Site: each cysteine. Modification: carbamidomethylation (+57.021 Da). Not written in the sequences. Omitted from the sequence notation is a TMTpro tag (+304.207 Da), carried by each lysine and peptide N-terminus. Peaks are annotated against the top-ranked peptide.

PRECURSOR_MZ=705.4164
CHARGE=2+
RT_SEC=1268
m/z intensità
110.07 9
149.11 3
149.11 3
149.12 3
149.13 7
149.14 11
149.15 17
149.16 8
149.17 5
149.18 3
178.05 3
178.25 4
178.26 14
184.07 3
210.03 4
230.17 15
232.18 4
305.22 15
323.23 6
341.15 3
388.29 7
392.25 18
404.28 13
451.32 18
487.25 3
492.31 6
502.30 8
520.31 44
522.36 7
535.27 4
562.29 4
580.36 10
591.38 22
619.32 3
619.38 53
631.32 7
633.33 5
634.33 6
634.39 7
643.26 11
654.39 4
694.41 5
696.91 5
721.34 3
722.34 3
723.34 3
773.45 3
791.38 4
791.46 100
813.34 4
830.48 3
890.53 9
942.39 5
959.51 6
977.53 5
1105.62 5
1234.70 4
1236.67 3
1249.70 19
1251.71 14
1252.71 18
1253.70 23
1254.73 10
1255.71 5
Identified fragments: 451.32 y(1), 580.36 y(2), 694.41 y(3), 791.46 y(4), 890.53 y(5), 392.25 b(1), 520.31 b(2), 619.38 b(3), 830.48 b(5), 959.51 b(6), 773.45 y(4)-H2O, 502.30 b(2)-H2O, 492.31 a(2), 591.38 a(3), 696.91 p-NH3^2, 341.15 internal PNE, 305.22 intact tag
ID: SQVPNEK 0.99
Monoisotopic mass: 1408.8171 Da | Precursor error: +0.8 ppm | Bonds covered: 6 of 6 | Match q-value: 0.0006 | Species: Mus musculus | Residues whose order the peaks leave open: none

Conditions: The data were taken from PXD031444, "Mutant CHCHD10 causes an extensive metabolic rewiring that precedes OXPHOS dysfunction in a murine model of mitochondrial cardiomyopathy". Material from Mus musculus was analysed. Sample details: material: heart. Protein cleavage by trypsin. MS/MS on Orbitrap Fusion Lumos, fragmentation by HCD.